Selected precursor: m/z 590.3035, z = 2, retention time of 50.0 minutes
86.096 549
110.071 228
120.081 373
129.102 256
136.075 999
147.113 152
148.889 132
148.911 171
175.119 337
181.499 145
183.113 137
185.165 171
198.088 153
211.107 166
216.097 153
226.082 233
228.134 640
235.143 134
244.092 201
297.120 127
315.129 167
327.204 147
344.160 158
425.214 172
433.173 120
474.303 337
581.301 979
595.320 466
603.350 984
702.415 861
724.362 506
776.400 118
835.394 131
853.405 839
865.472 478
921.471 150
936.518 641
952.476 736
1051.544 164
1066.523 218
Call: QDAYVESVIR
Assignment confidence: 0.99
Calculated mass: 1178.5932 Da
Precursor error: -0.6 ppm
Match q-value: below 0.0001
Protein: V-type proton ATPase subunit C (TGME49_315620, A0A125YL36)
Species: Toxoplasma gondii
Measured neutral mass: 1178.592 Da
Assigned peaks:
86.096 549 immonium L/I
110.071 228 none
120.081 373 none
129.102 256 none
136.075 999 immonium Y
147.113 152 none
148.889 132 none
148.911 171 none
175.119 337 y1
181.499 145 none
183.113 137 none
185.165 171 none
198.088 153 none
211.107 166 none
216.097 153 a2
226.082 233 b2-H2O
228.134 640 none
235.143 134 none
244.092 201 b2
297.120 127 b3-H2O
315.129 167 b3
327.204 147 none
344.160 158 none
425.214 172 none
433.173 120 none
474.303 337 y4
581.301 979 p-H2O 2+
595.320 466 none
603.350 984 y5
702.415 861 y6
724.362 506 none
776.400 118 none
835.394 131 none
853.405 839 none
865.472 478 y7
921.471 150 none
936.518 641 y8
952.476 736 none
1051.544 164 y9
1066.523 218 none

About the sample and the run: Origin (species): Toxoplasma gondii ME49. Bead-bound proteins boiled in reducing buffer, partly separated on 12% Bis-Tris gel, Coomassie-stained, excised, reduced, alkylated, trypsin-digested in gel; 2 h C18 nanoLC on Orbitrap Eclipse, data-dependent HCD MS2. Experimental condition: strain: ME49; extract: in-gel tryptic digest. Enzyme: trypsin. These spectra were measured on Orbitrap Eclipse.